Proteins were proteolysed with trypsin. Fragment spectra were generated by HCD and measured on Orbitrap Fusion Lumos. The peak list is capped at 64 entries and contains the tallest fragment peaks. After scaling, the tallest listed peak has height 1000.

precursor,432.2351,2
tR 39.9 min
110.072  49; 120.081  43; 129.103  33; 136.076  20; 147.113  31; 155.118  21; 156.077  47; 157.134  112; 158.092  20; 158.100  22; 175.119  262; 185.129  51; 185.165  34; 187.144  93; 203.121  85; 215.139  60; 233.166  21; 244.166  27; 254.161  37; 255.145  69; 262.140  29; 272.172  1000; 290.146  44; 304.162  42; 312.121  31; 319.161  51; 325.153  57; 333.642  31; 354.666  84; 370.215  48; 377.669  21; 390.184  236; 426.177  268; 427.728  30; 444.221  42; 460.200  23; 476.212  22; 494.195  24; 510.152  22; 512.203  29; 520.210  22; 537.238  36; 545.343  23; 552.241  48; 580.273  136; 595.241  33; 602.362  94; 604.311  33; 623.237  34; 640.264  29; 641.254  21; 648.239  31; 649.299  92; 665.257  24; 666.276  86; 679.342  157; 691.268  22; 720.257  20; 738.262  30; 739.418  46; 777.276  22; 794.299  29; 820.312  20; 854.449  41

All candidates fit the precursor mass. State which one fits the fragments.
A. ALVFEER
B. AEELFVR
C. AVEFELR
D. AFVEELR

Answer: A
Matches among the b and y ions: 5 for A, 1 for B, 1 for C and 1 for D.

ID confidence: fairly high
Peak assignments:
120.081: immonium F
157.134: a2
158.092: y1-NH3
175.119: y1
185.129: b2
304.162: y2
580.273: y4
679.342: y5
Probable co-eluting peptide: MVVIDHGGLVTR [z=3] - y5 545.343, y6 602.362, y7 739.418, y8 854.449